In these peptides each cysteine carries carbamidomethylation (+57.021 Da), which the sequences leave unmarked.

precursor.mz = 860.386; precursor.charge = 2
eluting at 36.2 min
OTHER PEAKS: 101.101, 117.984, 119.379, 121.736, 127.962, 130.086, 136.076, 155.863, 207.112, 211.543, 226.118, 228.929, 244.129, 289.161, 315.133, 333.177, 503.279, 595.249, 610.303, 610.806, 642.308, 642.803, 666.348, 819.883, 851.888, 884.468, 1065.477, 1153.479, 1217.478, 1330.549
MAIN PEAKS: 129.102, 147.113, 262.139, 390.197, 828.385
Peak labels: 828.385 precursor-CH4SO++ | 390.197 y4+ | 262.139 y2+ | 147.113 y1+ | 129.102 y1-H2O+ | 136.076 immonium Y | 642.308 y11++ | 207.112 a2+ | 333.177 y3+ | 130.086 y1-NH3+ | 1330.549 b11+ | 666.348 y6+ | 1217.478 b10+ | 503.279 y5+ | 851.888 precursor-NH3++ | 244.129 y2-H2O+ | 610.303 y11-CH4SO++
Match: AYSDM(ox)REANYIGADK
Match probability: 99%
Other contenders: none found
Theoretical neutral mass: 1718.7570 Da; Share of listed intensity explained: 75%; Residues whose order the peaks leave open: A1-D4, M5-N9

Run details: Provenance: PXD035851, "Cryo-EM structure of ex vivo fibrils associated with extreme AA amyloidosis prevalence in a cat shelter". The specimen is from Felis catus. Recorded for this sample: strain: domestic short hair; material: kidney; health: AA amyloidosis with renal failure; setting: animal shelter. Digested with trypsin. MS/MS on Q Exactive, fragmentation by HCD.